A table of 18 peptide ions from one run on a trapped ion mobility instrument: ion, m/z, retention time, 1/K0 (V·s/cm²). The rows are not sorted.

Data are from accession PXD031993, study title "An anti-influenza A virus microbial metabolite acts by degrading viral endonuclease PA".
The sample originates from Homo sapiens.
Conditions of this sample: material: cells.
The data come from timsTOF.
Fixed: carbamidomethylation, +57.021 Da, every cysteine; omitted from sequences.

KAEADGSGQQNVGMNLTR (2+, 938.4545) RT 17.5 min; 1/K0 = 1.107
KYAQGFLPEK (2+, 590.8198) RT 23.3 min; 1/K0 = 0.936
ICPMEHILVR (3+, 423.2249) RT 39.2 min; 1/K0 = 0.760
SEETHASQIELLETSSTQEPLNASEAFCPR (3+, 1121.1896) RT 60.8 min; 1/K0 = 1.110
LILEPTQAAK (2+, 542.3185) RT 31.2 min; 1/K0 = 0.890
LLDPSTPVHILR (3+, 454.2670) RT 47.0 min; 1/K0 = 0.845
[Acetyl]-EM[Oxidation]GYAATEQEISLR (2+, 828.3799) RT 54.1 min; 1/K0 = 1.079
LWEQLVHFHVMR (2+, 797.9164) RT 58.8 min; 1/K0 = 1.118
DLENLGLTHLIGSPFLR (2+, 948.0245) RT 82.0 min; 1/K0 = 1.173
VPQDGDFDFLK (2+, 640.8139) RT 55.1 min; 1/K0 = 0.968
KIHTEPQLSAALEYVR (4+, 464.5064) RT 43.5 min; 1/K0 = 0.826
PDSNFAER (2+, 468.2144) RT 9.8 min; 1/K0 = 0.797
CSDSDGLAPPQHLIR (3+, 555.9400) RT 32.2 min; 1/K0 = 0.805
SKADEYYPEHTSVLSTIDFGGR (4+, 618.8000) RT 50.7 min; 1/K0 = 0.888
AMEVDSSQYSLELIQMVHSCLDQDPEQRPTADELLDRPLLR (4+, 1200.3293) RT 82.2 min; 1/K0 = 1.139
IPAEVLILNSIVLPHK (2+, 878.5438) RT 81.0 min; 1/K0 = 1.182
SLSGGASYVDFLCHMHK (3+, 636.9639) RT 52.7 min; 1/K0 = 0.901
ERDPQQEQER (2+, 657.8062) RT 6.4 min; 1/K0 = 0.895